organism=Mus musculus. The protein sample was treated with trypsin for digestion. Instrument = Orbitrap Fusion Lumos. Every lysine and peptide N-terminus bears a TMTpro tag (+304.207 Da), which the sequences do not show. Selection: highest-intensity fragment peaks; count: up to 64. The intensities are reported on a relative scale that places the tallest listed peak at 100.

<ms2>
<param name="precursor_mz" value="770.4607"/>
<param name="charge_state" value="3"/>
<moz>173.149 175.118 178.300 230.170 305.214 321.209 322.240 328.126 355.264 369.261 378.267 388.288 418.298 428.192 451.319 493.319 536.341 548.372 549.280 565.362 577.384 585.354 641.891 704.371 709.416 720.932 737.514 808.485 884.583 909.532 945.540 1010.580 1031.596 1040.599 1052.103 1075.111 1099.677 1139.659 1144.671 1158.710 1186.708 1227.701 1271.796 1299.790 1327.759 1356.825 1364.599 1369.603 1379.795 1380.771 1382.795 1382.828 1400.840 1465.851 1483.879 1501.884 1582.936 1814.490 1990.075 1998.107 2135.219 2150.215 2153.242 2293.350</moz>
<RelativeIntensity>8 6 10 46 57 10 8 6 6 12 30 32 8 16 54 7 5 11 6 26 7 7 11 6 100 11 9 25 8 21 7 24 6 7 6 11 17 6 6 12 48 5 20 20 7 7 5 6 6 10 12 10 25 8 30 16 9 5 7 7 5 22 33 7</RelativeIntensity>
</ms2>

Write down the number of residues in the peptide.
The peptide is 13 residues long.

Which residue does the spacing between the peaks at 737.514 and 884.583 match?
That is a gap of 147.069, so it matches phenylalanine (F) (residue mass 147.068).

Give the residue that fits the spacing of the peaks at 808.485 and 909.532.
Observed difference: 101.047. Matching residue: threonine (T). Residue mass: 101.048.

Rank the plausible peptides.
* KFTNSLTTVGSNK 0.99

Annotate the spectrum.
y1 (451.319) | y2 (565.362) | y4 (709.416) | y5 (808.485) | y6 (909.532) | y7 (1010.580) | b1 (737.514) | b1^2 (369.261) | b2 (884.583) | b3^2 (493.319) | b4 (1099.677) | b5 (1186.708) | b6 (1299.790) | b7 (1400.840) | b8 (1501.884) | b6-17^2 (641.891) | b7-18 (1382.828) | b8-18 (1483.879) | b9-18 (1582.936) | a5 (1158.710) | a6 (1271.796) | intact tag (305.214)

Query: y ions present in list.
y1, y2, y4, y5, y6 and y7.

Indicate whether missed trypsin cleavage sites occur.
1 in total, after K1.

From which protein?
Protein Noxp20 (Fam114a1, Q9D281), residues 504 to 516.

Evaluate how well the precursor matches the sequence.
Compared with the calculated m/z (770.4597), the error amounts to +1.3 ppm.